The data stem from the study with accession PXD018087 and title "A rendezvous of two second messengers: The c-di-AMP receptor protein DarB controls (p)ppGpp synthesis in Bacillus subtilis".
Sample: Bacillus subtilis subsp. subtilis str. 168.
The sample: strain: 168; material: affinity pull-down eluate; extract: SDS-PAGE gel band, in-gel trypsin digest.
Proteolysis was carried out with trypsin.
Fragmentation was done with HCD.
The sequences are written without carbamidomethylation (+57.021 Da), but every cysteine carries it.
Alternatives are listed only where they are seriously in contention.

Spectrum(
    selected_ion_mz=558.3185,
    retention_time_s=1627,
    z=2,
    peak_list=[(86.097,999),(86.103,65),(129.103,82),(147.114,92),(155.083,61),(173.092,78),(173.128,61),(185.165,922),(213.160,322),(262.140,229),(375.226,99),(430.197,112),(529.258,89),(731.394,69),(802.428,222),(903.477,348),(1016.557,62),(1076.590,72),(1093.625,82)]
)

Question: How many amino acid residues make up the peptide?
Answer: It has 10 residues.

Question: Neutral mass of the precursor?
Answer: Subtract 1.00728 from the m/z and multiply the result by 2: 1114.622 Da.

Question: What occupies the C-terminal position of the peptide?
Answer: Lysine, K.

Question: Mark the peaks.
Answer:
147.114 → y1
262.140 → y2
375.226 → y3
731.394 → y6
802.428 → y7
903.477 → y8
1016.557 → y9
213.160 → b2
129.103 → y1-H2O
185.165 → a2
155.083 → int(TA-H2O)
173.092 → int(TA)
430.197 → int(TAEQ)
86.097 → immonium L/I

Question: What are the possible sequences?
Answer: VLTAEQVIDK - very high

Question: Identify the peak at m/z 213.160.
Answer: That's b2 at m/z 213.160, in other words the first 2 residues (VL), charge 1+.

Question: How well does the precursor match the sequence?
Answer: The calculated value is m/z 558.3190, and the resulting error is -0.8 ppm.